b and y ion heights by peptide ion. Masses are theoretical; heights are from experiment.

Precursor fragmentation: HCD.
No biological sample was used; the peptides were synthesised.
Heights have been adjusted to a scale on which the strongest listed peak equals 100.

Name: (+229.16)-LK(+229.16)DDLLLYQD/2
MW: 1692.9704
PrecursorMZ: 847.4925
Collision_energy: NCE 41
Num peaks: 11
134.045 11 y1
262.103 11 y2
343.254 11 b1
522.329 100 b5^2
578.871 68 b6^2
635.413 11 b7^2
700.512 4 b2
815.539 11 b3
930.566 46 b4
1043.650 18 b5
1156.734 11 b6

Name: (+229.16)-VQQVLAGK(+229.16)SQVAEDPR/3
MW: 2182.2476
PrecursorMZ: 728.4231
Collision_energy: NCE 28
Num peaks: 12
175.119 3 y1
272.172 100 y2
329.239 2 b1
457.297 1 b2
641.916 1 b8^2
684.424 2 b4
685.432 1 b9^2
749.461 2 b10^2
798.995 2 b11^2
834.514 1 b12^2
899.035 1 b13^2
956.549 80 b14^2

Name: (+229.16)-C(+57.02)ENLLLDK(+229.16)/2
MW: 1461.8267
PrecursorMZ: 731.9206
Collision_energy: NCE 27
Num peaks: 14
376.276 100 y1
390.201 14 b1
491.303 16 y2
519.243 18 b2
604.387 21 y3
633.286 12 b3
717.471 20 y4
746.370 23 b4
830.555 5 y5
859.455 19 b5
944.598 14 y6
972.539 11 b6
1073.640 7 y7
1087.566 51 b7

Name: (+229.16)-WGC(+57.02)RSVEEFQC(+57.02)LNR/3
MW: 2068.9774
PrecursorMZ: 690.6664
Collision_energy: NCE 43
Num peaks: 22
175.119 100 y1
289.162 15 y2
395.205 11 b4^2
402.246 13 y3
416.250 18 b1
438.721 6 b5^2
473.271 20 b2
488.255 6 b6^2
552.777 24 b7^2
562.277 14 y4
617.298 52 b8^2
633.302 15 b3
690.335 9 y5
690.832 10 b9^2
754.861 13 b10^2
837.404 17 y6
948.440 8 b13^2
966.446 11 y7
1095.489 10 y8
1194.557 5 y9
1233.588 3 b8
1281.589 5 y10

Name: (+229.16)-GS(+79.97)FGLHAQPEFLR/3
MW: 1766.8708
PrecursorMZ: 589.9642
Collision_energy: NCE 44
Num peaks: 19
175.119 88 y1
287.192 24 b1
288.203 13 y2
331.187 3 y5^2
435.271 49 y3
454.190 11 b2
454.715 21 b6^2
490.234 4 b7^2
499.264 6 y8^2
554.263 7 b8^2
564.314 13 y4
601.258 3 b3
658.280 33 b4
661.367 100 y5
771.364 33 b5
789.425 22 y6
860.462 61 y7
997.521 8 y8
1167.627 1 y10

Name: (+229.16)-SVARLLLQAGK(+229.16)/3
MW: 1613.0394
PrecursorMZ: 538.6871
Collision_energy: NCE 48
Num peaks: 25
217.152 3 y2^2
317.202 44 b1
322.208 58 b4^2
376.276 38 y1
378.750 10 b5^2
416.271 68 b2
433.297 85 y2
435.292 15 b6^2
487.308 42 b3
491.834 8 b7^2
504.334 100 y3
555.863 18 b8^2
591.382 6 b9^2
599.895 1 y9^2
619.893 3 b10^2
632.393 32 y4
643.409 4 b4
649.430 3 y10^2
745.477 18 y5
756.493 3 b5
858.561 7 y6
869.577 3 b6
971.645 3 y7
982.661 4 b7
1110.720 4 b8

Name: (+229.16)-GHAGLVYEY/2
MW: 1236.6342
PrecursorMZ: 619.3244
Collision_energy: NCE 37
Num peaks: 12
182.081 11 y1
276.658 100 b4^2
287.192 4 b1
311.124 1 y2
333.200 65 b5^2
382.734 13 b6^2
424.251 24 b2
495.288 15 b3
552.309 78 b4
665.393 60 b5
764.462 20 b6
927.525 2 b7

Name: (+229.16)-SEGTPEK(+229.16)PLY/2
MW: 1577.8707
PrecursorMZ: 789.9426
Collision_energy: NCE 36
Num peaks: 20
182.081 3 y1
295.165 4 y2
317.202 21 b1
392.218 11 y3
446.245 33 b2
503.266 28 b3
567.324 29 y8^2
594.337 100 b7^2
604.314 72 b4
642.864 18 b8^2
699.406 34 b9^2
701.367 3 b5
749.476 38 y4
830.409 49 b6
878.518 4 y5
975.571 62 y6
1076.619 5 y7
1133.640 15 y8
1187.667 7 b7
1262.683 8 y9

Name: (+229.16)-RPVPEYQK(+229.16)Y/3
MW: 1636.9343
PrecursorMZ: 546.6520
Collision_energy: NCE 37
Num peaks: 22
182.081 15 y1
193.639 5 b1^2
291.700 16 b3^2
340.226 12 b4^2
386.271 27 b1
404.748 73 b5^2
415.734 4 y4^2
483.324 4 b2
486.279 41 b6^2
528.782 16 y6^2
539.339 100 y2
550.309 36 b7^2
582.393 26 b3
667.398 68 y3
728.937 6 b8^2
808.488 51 b5
830.461 72 y4
959.504 22 y5
971.551 16 b6
1056.556 36 y6
1099.610 19 b7
1252.677 8 y8

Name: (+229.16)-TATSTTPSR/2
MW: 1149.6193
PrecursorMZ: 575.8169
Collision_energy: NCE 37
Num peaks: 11
175.119 100 y1
331.218 25 b1
359.204 14 y3
402.255 19 b2
503.303 27 b3
590.335 24 b4
648.331 23 y6
691.382 38 b5
749.379 19 y7
792.430 75 b6
820.416 52 y8